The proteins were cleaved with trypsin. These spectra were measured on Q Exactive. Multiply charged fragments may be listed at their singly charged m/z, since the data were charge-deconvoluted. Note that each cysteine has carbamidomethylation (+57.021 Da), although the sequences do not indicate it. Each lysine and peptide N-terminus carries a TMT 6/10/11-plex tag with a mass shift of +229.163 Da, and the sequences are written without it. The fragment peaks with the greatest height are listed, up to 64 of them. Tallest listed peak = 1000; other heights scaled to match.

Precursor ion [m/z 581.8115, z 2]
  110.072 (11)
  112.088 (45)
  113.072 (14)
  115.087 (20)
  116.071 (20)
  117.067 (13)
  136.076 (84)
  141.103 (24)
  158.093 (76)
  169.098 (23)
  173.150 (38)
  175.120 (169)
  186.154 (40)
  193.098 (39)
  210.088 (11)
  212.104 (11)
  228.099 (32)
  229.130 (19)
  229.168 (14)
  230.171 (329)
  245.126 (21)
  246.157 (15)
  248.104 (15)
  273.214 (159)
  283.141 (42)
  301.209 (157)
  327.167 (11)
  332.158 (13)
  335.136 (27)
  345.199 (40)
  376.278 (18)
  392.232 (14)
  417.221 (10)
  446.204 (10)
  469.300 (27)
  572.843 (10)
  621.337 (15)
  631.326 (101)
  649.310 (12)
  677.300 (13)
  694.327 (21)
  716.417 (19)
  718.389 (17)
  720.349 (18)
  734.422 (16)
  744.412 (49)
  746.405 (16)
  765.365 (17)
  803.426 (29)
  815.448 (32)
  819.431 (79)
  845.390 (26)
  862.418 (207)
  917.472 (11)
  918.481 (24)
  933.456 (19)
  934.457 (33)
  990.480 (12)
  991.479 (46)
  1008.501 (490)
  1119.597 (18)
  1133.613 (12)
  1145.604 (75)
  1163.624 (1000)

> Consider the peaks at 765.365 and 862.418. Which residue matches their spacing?
The distance between the peaks is 97.053, which fits the residue mass of proline (P), 97.053.

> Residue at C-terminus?
R, that is, arginine.

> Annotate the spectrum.
230.171 whole tag; 862.418 y8; 175.120 y1; 273.214 a1; 301.209 b1; 136.076 imm Y; 158.093 y1-NH3; 112.088 imm R-NH3; 283.141 int. PAN; 803.426 b6; 469.300 b3; 335.136 int. NYG; 845.390 y8-NH3; 694.327 y6; 229.130 y2-NH3; 765.365 y7; 746.405 b5; 246.157 y2; 677.300 y6-NH3; 917.472 b7; 417.221 y4; 446.204 int. PANY

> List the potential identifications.
APANYGNAR [very strong, 99%]